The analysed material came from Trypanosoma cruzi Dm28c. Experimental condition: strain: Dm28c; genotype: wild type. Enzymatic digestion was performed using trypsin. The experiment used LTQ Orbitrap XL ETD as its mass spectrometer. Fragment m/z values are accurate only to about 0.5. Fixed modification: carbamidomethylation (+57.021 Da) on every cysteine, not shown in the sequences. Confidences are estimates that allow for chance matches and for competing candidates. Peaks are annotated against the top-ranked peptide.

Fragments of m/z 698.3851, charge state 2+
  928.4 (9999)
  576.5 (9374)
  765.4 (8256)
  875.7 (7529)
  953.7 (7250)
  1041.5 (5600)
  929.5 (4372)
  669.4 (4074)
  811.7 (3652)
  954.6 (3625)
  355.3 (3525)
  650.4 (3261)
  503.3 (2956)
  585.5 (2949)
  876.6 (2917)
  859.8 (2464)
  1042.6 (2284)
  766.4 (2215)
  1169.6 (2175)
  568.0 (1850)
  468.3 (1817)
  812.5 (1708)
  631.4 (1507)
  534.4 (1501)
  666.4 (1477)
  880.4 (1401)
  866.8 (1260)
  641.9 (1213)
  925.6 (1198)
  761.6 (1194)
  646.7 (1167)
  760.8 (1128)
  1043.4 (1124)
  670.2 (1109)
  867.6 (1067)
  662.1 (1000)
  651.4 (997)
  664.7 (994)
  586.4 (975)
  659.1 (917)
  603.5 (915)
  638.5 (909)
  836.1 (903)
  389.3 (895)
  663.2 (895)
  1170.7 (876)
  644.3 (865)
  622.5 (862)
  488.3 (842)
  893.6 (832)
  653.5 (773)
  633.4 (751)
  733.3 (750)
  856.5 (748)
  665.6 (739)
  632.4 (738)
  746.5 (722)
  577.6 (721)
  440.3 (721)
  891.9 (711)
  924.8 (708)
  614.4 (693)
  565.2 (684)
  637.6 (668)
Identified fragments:
  389.3 y3
  503.3 y4
  650.4 y5
  765.4 y6
  928.4 y7
  1041.5 y8
  1169.6 y9
  585.5 y9^2
  641.9 y10^2
  355.3 b3
  468.3 b4
  631.4 b5
  746.5 b6
  893.6 b7
  614.4 b5-NH3
  440.3 a4
  651.4 y5+i
  766.4 y6+i
  929.5 y7+i
  1042.6 y8+i
  1170.7 y9+i
Sequences that fit:
* LLQLYDFNTLR 0.99
PTMs: none
Theoretical neutral mass: 1394.7558 Da
Error: -0.1 ppm
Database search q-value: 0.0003
Residues whose order the peaks leave open: T9-R11